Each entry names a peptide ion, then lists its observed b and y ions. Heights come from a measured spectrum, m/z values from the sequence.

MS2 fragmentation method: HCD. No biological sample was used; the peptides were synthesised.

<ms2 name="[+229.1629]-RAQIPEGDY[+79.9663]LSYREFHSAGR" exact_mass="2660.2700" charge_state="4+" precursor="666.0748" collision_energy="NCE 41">
<x>175.119 193.639 229.158 232.140 264.138 293.187 303.178 349.729 386.271 390.210 398.256 457.308 462.777 480.244 491.288 527.268 548.801 561.776 585.367 605.292 661.834 663.321 670.316 674.337 698.451 726.858 783.348 803.379 869.373 982.420 1096.595</x>
<relInt>730 250 140 160 110 950 230 270 120 600 150 460 270 120 90 330 1000 210 350 150 360 60 210 340 260 80 190 400 190 130 110</relInt>
<ann>"y1+" "b1++" "b2++" "y2+" "y5++" "b3++" "y3+" "b4++" "b1+" "y4+" "b5++" "b2+" "b6++" "y8++" "b7++" "y5+" "b8++" "y9++" "b3+" "y10++" "y11++" "b14+++" "b9++" "y6+" "b4+" "b10++" "y12++" "y7+" "y14++" "y16++" "b8+"</ann>
</ms2>

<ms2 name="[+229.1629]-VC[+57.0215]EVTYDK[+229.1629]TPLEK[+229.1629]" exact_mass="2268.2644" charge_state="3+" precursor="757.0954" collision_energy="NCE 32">
<x>329.239 358.231 376.276 489.269 505.318 587.384 618.312 618.402 644.897 715.455 717.380 726.429 727.392 776.953 777.916 816.503 818.428 826.487 882.984 891.008 947.505 971.024 981.491 1096.518 1173.761 1288.788 1552.899 1554.824</x>
<relInt>210 20 200 60 100 1000 150 20 60 530 100 80 220 120 410 120 80 130 70 50 140 310 30 410 30 20 10 20</relInt>
<ann>"b1+" "y4++" "y1+" "b2+" "y2+" "y6++" "b3+" "y3+" "y7++" "y4+" "b4+" "y8++" "b8++" "y9++" "b9++" "y5+" "b5+" "y10++" "b11++" "y11++" "b12++" "y12++" "b6+" "b7+" "y6+" "y7+" "y9+" "b9+"</ann>
</ms2>

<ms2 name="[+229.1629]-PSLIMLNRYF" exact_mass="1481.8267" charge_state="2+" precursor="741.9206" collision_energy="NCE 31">
<x>329.150 414.255 485.251 527.339 577.849 599.294 640.423 659.381 712.378 771.464 843.418 884.548 956.502 998.591 1069.586 1156.618</x>
<relInt>180 150 100 280 1000 80 460 300 120 460 230 210 120 70 90 80</relInt>
<ann>"y2+" "b2+" "y3+" "b3+" "b8++" "y4+" "b4+" "b9++" "y5+" "b5+" "y6+" "b6+" "y7+" "b7+" "y8+" "y9+"</ann>
</ms2>

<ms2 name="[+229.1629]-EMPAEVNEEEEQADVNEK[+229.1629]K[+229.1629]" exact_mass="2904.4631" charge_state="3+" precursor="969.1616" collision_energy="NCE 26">
<x>359.213 367.270 376.276 488.813 490.253 538.347 595.861 631.379 658.343 695.409 733.534 759.930 787.386 824.451 862.576 886.454 888.973 953.494 976.619 1000.497 1010.515 1060.050 1075.688 1129.540 1190.714 1208.616 1261.752 1265.605 1274.136</x>
<relInt>240 300 150 120 510 1000 140 100 70 190 60 160 150 90 30 170 120 100 170 70 90 100 40 50 80 310 60 70 60</relInt>
<ann>"b1+" "y2++" "y1+" "y4++" "b2+" "y5++" "y6++" "y7++" "b4+" "y8++" "y2+" "y9++" "b5+" "y10++" "y3+" "b6+" "y11++" "y12++" "y4+" "b7+" "y13++" "y14++" "y5+" "b8+" "y6+" "y17++" "y7+" "b18++" "y18++"</ann>
</ms2>